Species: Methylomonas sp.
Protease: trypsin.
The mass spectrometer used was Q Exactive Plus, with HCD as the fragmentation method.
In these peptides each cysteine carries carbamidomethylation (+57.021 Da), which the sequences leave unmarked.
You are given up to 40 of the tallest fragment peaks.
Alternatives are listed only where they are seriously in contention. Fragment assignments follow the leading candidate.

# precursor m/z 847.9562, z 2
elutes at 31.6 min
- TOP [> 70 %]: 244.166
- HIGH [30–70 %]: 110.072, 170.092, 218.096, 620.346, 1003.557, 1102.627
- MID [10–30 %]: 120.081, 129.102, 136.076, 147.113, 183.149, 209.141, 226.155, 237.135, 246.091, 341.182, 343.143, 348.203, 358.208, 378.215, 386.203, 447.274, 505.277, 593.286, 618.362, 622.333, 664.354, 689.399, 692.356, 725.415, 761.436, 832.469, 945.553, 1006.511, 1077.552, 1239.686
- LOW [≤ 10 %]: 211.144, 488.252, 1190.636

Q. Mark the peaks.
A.
147.11 y1 +K
244.17 y2 +P
358.21 y3 +N
505.28 y4 +F
618.36 y5 +I
689.40 y6 +A
1003.56 y9 +SNI
1102.63 y10 +V
1239.69 y11 +H
620.35 y11++
725.42 y13++ +PI
246.09 b2 +NM
343.14 b3 +P
593.29 b5 +IH
692.36 b6 +V
1006.51 b9 +SNI
1077.55 b10 +A
1190.64 b11 +I
129.10 y1-H2O
226.16 y2-H2O
341.18 y3-NH3
488.25 y4-NH3
218.10 a2
183.15 int PI-CO
209.14 int HV-CO
211.14 int PI
237.14 int HV
348.20 int PIH
386.20 int SNIA
447.27 int PIHV
110.07 imm. H
120.08 imm. F

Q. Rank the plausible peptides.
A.
* NMPIHVSNIAIFNPK (almost certain, 99%)

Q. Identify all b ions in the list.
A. b2, b3, b5, b6, b9, b10 and b11.

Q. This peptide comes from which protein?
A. Large ribosomal subunit protein uL24 (rplX, A0A177N3F6, Methylomonas koyamae), residues 61 to 75.

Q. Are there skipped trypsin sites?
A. No, none.